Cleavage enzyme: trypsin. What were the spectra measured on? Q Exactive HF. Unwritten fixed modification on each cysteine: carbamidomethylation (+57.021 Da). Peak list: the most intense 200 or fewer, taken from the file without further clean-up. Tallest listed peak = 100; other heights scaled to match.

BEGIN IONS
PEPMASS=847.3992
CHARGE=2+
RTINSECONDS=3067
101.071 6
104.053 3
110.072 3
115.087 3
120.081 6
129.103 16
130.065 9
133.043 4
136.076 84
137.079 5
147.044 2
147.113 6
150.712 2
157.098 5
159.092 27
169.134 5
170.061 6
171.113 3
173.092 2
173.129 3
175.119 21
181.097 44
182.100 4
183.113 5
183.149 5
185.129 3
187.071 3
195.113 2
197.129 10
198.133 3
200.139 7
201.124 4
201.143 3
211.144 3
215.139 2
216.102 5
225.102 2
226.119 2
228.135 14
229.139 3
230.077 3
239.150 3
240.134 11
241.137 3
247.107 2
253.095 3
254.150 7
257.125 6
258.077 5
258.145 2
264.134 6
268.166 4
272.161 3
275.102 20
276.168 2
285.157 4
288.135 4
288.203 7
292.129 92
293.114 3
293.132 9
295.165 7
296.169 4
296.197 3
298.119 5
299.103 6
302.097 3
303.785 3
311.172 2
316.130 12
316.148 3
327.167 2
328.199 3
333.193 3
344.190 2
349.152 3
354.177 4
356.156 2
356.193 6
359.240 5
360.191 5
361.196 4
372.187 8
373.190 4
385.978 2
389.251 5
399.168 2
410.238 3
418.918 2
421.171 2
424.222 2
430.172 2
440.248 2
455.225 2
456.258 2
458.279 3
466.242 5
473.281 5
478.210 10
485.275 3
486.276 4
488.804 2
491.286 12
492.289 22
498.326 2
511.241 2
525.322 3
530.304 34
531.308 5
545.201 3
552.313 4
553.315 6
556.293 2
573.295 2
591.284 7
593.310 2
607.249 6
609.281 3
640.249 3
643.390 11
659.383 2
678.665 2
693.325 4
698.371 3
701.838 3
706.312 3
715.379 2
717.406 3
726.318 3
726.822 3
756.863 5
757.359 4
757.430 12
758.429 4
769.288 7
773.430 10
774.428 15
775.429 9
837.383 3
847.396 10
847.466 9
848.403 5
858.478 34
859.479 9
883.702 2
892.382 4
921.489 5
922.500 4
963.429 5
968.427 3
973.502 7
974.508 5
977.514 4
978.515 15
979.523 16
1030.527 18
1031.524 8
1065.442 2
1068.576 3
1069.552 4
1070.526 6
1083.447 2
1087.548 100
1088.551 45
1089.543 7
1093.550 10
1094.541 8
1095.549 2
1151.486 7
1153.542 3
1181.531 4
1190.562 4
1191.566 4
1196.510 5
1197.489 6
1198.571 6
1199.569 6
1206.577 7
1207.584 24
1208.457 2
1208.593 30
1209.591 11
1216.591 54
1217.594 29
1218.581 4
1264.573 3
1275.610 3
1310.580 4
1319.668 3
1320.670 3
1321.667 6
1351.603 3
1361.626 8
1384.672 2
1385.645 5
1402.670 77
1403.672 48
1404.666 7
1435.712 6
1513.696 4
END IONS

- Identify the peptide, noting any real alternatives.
  YQWEGGDTNIGNALR
How sure: firm, 99%

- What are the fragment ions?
  101.071 [immonium Q], 136.076 [immonium Y], 137.079 [immonium Y iso1], 159.092 [immonium W], 171.113 [internal IG], 175.119 [y1], 185.129 [internal AL], 187.071 [internal EG], 200.139 [internal NI-CO], 228.135 [internal NI], 229.139 [internal NI iso1], 230.077 [internal GGD], 264.134 [a2], 275.102 [b2-NH3], 285.157 [internal NIG], 288.135 [internal WE-CO], 288.203 [y2], 292.129 [b2], 293.132 [b2 iso1], 298.119 [internal WE-H2O], 316.130 [internal WE], 356.193 [internal IGNA], 359.240 [y3], 430.172 [internal WEGG], 456.258 [y4-NH3], 473.281 [y4], 478.210 [b3], 530.304 [y5], 531.308 [y5 iso1], 607.249 [b4], 643.390 [y6], 693.325 [y13-NH3++], 701.838 [y13++], 756.863 [y14-H2O++], 757.359 [y14-H2O++ iso1], 757.430 [y7], 758.429 [y7 iso1], 847.396 [p++], 858.478 [y8], 859.479 [y8 iso1], 973.502 [y9], 974.508 [y9 iso1], 1030.527 [y10], 1031.524 [y10 iso1], 1070.526 [y11-NH3], 1087.548 [y11], 1088.551 [y11 iso1], 1198.571 [y12-H2O], 1199.569 [y12-H2O iso1], 1216.591 [y12], 1217.594 [y12 iso1], 1384.672 [y13-H2O], 1385.645 [y13-NH3], 1402.670 [y13], 1403.672 [y13 iso1], 1404.666 [y13 iso2], 1513.696 [y14-NH3]

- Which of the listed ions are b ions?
  b2, b3 and b4.